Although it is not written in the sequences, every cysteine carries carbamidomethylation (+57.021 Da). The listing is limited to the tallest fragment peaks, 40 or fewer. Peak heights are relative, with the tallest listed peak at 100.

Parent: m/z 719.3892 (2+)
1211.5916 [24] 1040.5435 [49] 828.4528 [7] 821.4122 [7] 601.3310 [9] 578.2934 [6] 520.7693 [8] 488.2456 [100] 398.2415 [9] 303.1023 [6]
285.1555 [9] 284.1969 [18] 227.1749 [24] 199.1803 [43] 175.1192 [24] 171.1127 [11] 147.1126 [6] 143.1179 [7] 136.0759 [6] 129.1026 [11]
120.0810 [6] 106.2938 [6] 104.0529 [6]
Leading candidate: ILGNPDNLIPTDR, 0.99
Mods: none
Formula: C62H104N18O21
Calculated monoisotopic mass: 1436.7623 Da
Precursor error: +1.0 ppm
Source protein: Uncharacterized protein (THAPSDRAFT_23960, B8C827)
Ion assignments: 175.1192 [y1]; 488.2456 [y4]; 601.3310 [y5]; 828.4528 [y7]; 1040.5435 [y9]; 520.7693 [y9^2+]; 1211.5916 [y11]; 227.1749 [b2]; 284.1969 [b3]; 398.2415 [b4]; 199.1803 [a2]; 143.1179 [int LG-CO]; 171.1127 [int LG]; 285.1555 [int LGN]

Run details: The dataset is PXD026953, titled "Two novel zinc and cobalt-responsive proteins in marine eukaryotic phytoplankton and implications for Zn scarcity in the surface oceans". Sample details: organism: Thalassiosira pseudonana; strain: CCMP1335; material: whole cells; treatment: zinc added (no cobalt); time: log phase; medium: EDTA-buffered trace metal seawater medium. Proteins were subjected to digestion with trypsin. The instrument used was Q Exactive.